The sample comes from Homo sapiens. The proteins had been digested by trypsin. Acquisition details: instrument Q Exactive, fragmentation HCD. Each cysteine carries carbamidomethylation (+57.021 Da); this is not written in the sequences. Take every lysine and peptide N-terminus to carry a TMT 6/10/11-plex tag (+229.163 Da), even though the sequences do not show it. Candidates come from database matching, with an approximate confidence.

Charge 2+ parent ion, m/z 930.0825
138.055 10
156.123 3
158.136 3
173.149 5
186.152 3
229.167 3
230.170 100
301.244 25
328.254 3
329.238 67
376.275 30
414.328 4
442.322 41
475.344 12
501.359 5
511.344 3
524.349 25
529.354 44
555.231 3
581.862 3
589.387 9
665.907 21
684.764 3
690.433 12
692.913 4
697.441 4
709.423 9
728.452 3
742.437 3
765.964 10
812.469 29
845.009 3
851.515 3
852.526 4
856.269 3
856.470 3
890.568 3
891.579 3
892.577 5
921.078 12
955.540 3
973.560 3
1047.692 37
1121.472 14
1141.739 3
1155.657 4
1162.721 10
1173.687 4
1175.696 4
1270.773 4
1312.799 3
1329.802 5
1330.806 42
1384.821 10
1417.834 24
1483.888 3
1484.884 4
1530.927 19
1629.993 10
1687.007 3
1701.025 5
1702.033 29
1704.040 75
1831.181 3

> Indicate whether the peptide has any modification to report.
No, there is none to report.

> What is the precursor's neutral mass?
By the relation M = (m/z − 1.00728) × 2, M is 1858.150 Da.

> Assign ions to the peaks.
| m/z | ion |
|---|---|
| 376.275 | y(1) |
| 475.344 | y(2) |
| 589.387 | y(3) |
| 690.433 | y(4) |
| 1047.692 | y(5) |
| 524.349 | y(5)^2 |
| 1162.721 | y(6) |
| 581.862 | y(6)^2 |
| 1330.806 | y(8) |
| 665.907 | y(8)^2 |
| 1417.834 | y(9) |
| 709.423 | y(9)^2 |
| 1530.927 | y(10) |
| 765.964 | y(10)^2 |
| 329.238 | b(1) |
| 442.322 | b(2) |
| 529.354 | b(3) |
| 697.441 | b(5) |
| 812.469 | b(6) |
| 1270.773 | b(8) |
| 1384.821 | b(9) |
| 692.913 | b(9)^2 |
| 1483.888 | b(10) |
| 1312.799 | y(8)-H2O |
| 511.344 | b(3)-H2O |
| 301.244 | a(1) |
| 414.328 | a(2) |
| 501.359 | a(3) |
| 921.078 | parent-H2O^2 |
| 856.470 | internal PADKTN |
| 230.170 | intact tag |
| 1484.884 | b(10) iso1 |

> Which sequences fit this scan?
VLSPADKTNVK, very high

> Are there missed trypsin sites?
Uncut after K7; total 1.